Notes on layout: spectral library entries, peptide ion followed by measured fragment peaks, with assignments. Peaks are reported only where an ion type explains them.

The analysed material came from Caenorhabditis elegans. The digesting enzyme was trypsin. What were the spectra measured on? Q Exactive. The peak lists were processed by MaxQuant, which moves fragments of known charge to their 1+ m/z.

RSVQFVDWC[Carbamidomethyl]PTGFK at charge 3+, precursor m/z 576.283
147.112	13	y1
159.092	66	Imm-W
343.208	5	b3
351.200	12	y3
375.202	8	int VQF
403.193	4	int PTGF
471.266	89	b4
549.302	100	y5
590.340	31	a5
618.336	93	b5
709.334	25	y6
832.429	48	b7
895.410	12	y7
1010.436	45	y8
1018.515	4	b8
Est. probability: 99%

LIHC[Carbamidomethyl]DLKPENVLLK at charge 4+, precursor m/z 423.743
147.113	100	y1
199.180	32	a2
213.159	5	int VL
227.101	10	int PE
227.174	6	b2
242.185	10	y2-H2O
251.149	17	int IH
260.196	45	y2
298.094	7	int HC[Carbamidomethyl]
373.279	35	y3
413.120	6	int HC[Carbamidomethyl]D
472.348	6	y4
526.206	24	int IHC[Carbamidomethyl]D
1465.778	21	y12
Est. probability: 99%